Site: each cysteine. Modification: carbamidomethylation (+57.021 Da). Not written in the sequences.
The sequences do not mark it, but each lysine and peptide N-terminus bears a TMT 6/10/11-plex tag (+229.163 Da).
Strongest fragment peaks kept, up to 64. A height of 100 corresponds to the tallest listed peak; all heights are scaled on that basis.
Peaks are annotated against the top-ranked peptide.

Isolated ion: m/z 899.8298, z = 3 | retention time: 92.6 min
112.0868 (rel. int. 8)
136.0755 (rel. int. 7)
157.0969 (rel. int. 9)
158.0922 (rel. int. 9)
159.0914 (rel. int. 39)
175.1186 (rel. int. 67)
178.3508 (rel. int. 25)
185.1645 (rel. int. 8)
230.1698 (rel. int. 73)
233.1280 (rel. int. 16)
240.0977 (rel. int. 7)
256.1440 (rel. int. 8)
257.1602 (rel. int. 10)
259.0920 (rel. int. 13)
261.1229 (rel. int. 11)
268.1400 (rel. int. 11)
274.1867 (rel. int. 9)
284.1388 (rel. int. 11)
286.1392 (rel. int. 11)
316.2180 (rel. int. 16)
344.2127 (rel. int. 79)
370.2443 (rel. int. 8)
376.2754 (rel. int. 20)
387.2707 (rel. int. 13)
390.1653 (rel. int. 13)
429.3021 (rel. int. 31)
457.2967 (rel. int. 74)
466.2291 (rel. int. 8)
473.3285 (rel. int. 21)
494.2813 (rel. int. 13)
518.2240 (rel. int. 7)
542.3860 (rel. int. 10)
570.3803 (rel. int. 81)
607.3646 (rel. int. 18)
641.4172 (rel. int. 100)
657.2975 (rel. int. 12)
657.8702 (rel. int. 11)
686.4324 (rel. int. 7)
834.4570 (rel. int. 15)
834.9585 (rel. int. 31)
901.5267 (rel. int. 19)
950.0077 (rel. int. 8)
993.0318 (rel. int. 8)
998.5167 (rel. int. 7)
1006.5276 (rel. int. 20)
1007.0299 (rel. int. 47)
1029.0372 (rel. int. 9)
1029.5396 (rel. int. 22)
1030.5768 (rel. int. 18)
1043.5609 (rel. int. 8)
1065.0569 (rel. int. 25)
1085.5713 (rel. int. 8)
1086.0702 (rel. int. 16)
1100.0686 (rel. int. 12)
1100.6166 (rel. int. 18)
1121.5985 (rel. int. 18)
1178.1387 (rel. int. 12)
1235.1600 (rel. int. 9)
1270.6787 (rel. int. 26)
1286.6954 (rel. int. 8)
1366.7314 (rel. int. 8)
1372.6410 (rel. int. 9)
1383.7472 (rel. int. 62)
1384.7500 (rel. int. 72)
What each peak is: 112.0868 immonium R-NH3, 136.0755 immonium Y, 158.0922 y1-NH3, 159.0914 immonium W, 175.1186 y1, 230.1698 tag ion, 233.1280 internal PY-CO, 256.1440 internal PW-CO, 257.1602 y2-NH3, 261.1229 internal PY, 274.1867 y2, 284.1388 internal PW, 316.2180 a1, 344.2127 b1, 370.2443 y3-NH3, 387.2707 y3, 390.1653 internal PYE, 429.3021 a2, 457.2967 b2, 518.2240 internal PYEQ, 542.3860 a3, 570.3803 b3, 641.4172 b4, 657.8702 b9 2+, 686.4324 y5, 834.4570 y13 2+, 834.9585 b12 2+, 901.5267 b6, 1006.5276 b15 2+, 1007.0299 b15 2+ isotope, 1029.0372 y16 2+, 1029.5396 y16 2+ isotope, 1030.5768 b7, 1100.6166 y9, 1286.6954 y10, 1366.7314 y11-NH3, 1383.7472 y11, 1384.7500 y11 isotope
Peptide call: NLLAPYEQRPWAQTNWILVR
How sure: 0.99
Mods: only the fixed ones; Calculated mass: 2696.4754 Da; Intensity explained: 76%

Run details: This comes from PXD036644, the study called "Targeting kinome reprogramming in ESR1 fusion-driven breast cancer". The study's record names Homo sapiens and Mus musculus. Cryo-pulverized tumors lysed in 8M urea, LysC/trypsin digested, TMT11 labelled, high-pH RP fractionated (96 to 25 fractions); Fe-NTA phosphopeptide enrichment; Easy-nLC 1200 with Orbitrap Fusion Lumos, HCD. Sample details: material: patient-derived xenograft tumor; clinical group: ER-positive breast cancer; fraction: 05. Digest: trypsin. Fragmented by HCD.